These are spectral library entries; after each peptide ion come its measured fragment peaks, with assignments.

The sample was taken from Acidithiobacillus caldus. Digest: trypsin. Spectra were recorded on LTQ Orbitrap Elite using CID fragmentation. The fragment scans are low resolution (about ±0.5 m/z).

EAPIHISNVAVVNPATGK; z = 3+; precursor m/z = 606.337
251.1   3.0
343.7   3.3
366.3   2.9
385.4   3.3
393.3   5.3
402.2   3.2
403.3   3.2
416.6   2.5
419.1   3.0
423.1   5.0
428.8   6.2
453.4   2.6
458.3   4.6
467.2   4.8
472.3   11.0 (b9-H2O²⁺)
473.2   8.0
475.3   4.5
476.4   3.0
478.2   3.4
479.2   2.6
481.2   13.1 (b9²⁺)
497.1   2.7
503.3   14.5
504.2   3.0
507.8   16.9
515.6   3.2
516.7   19.7 (b10²⁺)
517.3   14.6
518.0   5.7
524.6   4.2
526.4   5.2
527.1   2.7
530.8   2.6
531.4   3.9
535.7   3.1
546.8   6.9
548.3   4.8 (b5)
552.5   5.0
557.3   13.2 (b11-H2O²⁺ or y17-H2O³⁺)
558.1   3.9
560.3   3.2
563.0   4.9
566.4   24.5 (b11²⁺)
567.5   3.1
568.5   6.5
570.3   4.5
575.2   3.2
577.3   21.9
578.0   3.5
578.9   5.8
580.2   2.5
583.7   3.5
585.4   2.6
586.1   2.6
587.3   40.0 (y6)
588.2   29.6
589.4   9.1
591.0   4.9
591.8   3.2
594.3   10.2
595.4   100.0
596.6   66.0
597.7   18.6
599.6   2.7
615.8   4.5
616.4   27.5
617.4   9.3
625.0   3.7
672.9   5.9
674.3   13.4
678.3   5.7
679.4   11.2
680.5   5.2
681.8   3.0
686.5   28.8 (y7)
687.6   4.0 (y7 13C)
697.3   2.9
708.7   9.6
709.6   3.0
730.8   6.6
731.5   2.5
742.4   3.5
743.5   2.5
757.1   3.9
785.4   27.3 (y8)
786.3   3.4 (y8 13C)
787.8   2.8
803.4   5.1
807.7   3.2
808.9   7.9
823.4   14.1
835.6   4.6
844.6   6.5
856.4   16.1 (y9)
943.7   6.0
961.3   2.5
1014.5   5.2
1032.6   4.5 (b10)
1053.8   3.4
1113.5   2.5
Estimated confidence: 99%